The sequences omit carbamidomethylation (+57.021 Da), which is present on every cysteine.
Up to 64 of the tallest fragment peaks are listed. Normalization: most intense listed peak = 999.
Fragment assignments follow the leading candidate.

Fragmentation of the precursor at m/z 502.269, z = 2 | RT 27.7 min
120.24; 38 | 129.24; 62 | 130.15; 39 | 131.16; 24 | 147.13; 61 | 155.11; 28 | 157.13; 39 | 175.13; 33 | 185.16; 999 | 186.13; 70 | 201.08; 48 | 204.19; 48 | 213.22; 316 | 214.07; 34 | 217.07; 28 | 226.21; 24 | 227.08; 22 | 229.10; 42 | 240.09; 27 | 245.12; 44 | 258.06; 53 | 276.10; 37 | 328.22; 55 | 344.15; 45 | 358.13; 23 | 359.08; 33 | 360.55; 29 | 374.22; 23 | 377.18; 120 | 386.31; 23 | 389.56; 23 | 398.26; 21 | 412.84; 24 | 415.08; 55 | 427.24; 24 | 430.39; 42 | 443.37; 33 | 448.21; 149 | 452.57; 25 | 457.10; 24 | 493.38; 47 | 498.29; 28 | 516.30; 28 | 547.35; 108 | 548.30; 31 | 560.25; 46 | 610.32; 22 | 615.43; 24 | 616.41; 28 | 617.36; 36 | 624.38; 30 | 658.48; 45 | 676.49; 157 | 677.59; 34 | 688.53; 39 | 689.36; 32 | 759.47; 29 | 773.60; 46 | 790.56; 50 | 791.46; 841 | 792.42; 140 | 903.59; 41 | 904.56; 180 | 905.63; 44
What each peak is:
y1 +K	147.13
y2 +E	276.10
y3 +T	377.18
y4 +A	448.21
y5 +V	547.35
y6 +E	676.49
y7 +D	791.46
y8 +L	904.56
b2 +VL	213.22
b3 +D	328.22
y1-H2O	129.24
y6-H2O	658.48
a2	185.16
y5 isotope	548.30
y6 isotope	677.59
y7 isotope	792.42
y8 isotope	905.63
Best hit: VLDEVATEK
Est. probability: 99%
Elemental formula: C43H74N10O17
Share of listed intensity explained: 68%
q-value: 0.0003
Observed mass: 1002.523 Da
Residues the ladder does not order: none

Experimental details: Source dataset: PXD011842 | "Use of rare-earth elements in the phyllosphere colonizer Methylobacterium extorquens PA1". The biological material was derived from Methylorubrum extorquens PA1. Recorded for this sample: strain: PA1; material: bacterial cells. Proteolysis was carried out with trypsin. Acquired on Orbitrap Fusion with HCD. MS2 resolution: low (0.5 m/z tolerance).